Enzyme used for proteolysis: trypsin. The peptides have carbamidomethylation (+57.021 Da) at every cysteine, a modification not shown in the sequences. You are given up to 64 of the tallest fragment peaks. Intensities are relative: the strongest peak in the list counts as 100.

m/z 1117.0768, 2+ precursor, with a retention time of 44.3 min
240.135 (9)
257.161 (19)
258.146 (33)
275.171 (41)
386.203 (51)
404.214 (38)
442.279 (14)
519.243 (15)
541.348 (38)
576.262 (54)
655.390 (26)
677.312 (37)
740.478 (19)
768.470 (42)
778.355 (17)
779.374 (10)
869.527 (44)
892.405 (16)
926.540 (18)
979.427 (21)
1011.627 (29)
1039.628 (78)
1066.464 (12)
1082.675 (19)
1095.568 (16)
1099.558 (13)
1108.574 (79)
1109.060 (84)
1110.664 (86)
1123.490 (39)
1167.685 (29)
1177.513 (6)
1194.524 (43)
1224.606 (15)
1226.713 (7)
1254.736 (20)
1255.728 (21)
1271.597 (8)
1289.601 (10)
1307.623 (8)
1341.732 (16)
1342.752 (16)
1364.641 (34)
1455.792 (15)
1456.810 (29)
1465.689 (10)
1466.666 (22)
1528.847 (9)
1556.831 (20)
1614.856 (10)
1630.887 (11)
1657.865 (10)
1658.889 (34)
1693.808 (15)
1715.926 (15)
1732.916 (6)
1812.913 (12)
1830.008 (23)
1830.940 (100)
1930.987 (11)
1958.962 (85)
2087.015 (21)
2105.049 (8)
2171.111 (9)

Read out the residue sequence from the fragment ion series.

The precursor at m/z 1117.0768 with charge 2+ has a neutral mass of 2232.139 Da.

From a start of water plus a proton (19.018), the y ions read from the C-terminal end:
y2 275.171: +256.153 = a gap, perhaps K + Q
y3 404.214: +129.043 = E
y4 519.243: +115.029 = D
y5 576.262: +57.019 = G
y6 677.312: +101.050 = T
y7 778.355: +101.043 = T
y8 892.405: +114.050 = N
y9 979.427: +87.022 = S
y10 1066.464: +87.037 = S
y11 1123.490: +57.026 = G
y12 1194.524: +71.034 = A
y13 1307.623: +113.099 = L/I
y14 1364.641: +57.018 = G
y15 1465.689: +101.048 = T
From the final y ion to the whole peptide (MH+): 767.46 = a stretch of undetermined residues

We read the b series from the N-terminus, starting from a proton (1.007):
b ion 442.279: +441.272 = a stretch of undetermined residues
b ion 541.348: +99.069 = V
b ion 655.390: +114.042 = N
b ion 768.470: +113.080 = L/I
b ion 869.527: +101.057 = T
b ion 926.540: +57.013 = G
b ion 1039.628: +113.088 = L/I
b ion 1110.664: +71.036 = A
b ion 1167.685: +57.021 = G
b ion 1254.736: +87.051 = S
b ion 1455.792: +201.056 = a gap, perhaps N + S
b ion 1556.831: +101.039 = T
b ion 1657.865: +101.034 = T
b ion 1958.962: +301.097 = a gap, perhaps D + W
b ion 2087.015: +128.053 = Q
From the last b ion to the whole peptide (MH+ - H2O): 128.12 = K

Together the steps give [441.272 Da]VNLTGLAGSSNTTGDEQK, with each open stretch written as its mass. Read L as L or I.

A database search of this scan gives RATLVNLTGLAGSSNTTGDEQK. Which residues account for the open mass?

The gap of 441.272 is RATL, calculated 441.270.
The peptide's calculated mass is 2232.135 Da.

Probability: 99%
Annotation: 275.171: y2; 404.214: y3; 519.243: y4; 576.262: y5; 677.312: y6; 778.355: y7; 892.405: y8; 979.427: y9; 1066.464: y10; 1123.490: y11; 1194.524: y12; 1307.623: y13; 1364.641: y14; 1465.689: y15; 442.279: b4; 541.348: b5; 655.390: b6; 768.470: b7; 869.527: b8; 926.540: b9; 1039.628: b10; 1110.664: b11; 1167.685: b12; 1254.736: b13; 1341.732: b14; 1455.792: b15; 1556.831: b16; 1657.865: b17; 1958.962: b20; 2087.015: b21; 257.161: y2-H2O; 258.146: y2-NH3; 386.203: y3-H2O; 1177.513: y12-NH3; 1289.601: y13-H2O; 1812.913: b19-NH3; 740.478: a7; 1011.627: a10; 1082.675: a11; 1528.847: a16; 1930.987: a20; 1108.574: precursor-NH3²⁺; 1255.728: b13+i